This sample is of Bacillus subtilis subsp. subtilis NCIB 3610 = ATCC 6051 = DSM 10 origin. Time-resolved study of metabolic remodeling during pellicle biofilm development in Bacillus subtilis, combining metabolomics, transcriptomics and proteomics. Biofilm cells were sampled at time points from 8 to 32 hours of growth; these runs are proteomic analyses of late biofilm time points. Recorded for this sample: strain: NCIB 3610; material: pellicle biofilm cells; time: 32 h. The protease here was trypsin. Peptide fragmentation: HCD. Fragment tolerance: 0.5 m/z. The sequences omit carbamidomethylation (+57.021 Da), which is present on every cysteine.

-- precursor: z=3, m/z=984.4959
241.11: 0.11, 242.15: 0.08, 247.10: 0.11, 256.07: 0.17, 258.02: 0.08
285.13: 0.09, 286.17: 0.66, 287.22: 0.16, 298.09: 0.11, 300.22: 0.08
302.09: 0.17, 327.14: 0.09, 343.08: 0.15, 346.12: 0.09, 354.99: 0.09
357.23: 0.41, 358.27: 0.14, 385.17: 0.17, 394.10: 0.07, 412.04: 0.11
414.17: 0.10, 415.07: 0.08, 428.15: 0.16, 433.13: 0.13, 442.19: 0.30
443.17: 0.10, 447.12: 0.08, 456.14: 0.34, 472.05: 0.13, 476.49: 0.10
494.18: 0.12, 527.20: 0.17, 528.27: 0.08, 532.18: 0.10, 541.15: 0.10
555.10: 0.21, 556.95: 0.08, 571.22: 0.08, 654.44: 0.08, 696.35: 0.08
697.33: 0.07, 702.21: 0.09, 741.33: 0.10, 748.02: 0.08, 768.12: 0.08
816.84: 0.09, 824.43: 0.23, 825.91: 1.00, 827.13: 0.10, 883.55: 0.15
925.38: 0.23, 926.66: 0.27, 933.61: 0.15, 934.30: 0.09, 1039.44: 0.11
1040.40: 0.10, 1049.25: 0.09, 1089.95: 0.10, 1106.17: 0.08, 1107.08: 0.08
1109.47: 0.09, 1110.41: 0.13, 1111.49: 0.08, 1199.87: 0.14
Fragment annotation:
357.23: y(3)
494.18: y(4)
696.35: y(6)
824.43: y(8)
925.38: y(9)
1109.47: y(11)
825.91: y(17)^2
933.61: y(19)^2
1106.17: y(22)^2
286.17: b(3)
385.17: b(4)
442.19: b(5)
741.33: b(7)
258.02: a(3)
414.17: a(5)
358.27: y(3) iso1
443.17: b(5) iso1
Putative peptide: DAVVGLWDMVTDPGGTVEAITGAMAHPIK (confidence 99%)
Mods: none; Molecular formula: C130H207N33O41S2; Backbone bonds with an ion: 12 of 28; From protein: Toxin YeeF (yeeF, O31506); Location: 305-333; Organism: Bacillus subtilis; Observed mass: 2950.466 Da; Order not fixed by the main ion series: D1-V3, L6-W7, D8-V10, T11-D12, P13-E18, A19-I20, G22-A23, M24-A25, P27-K29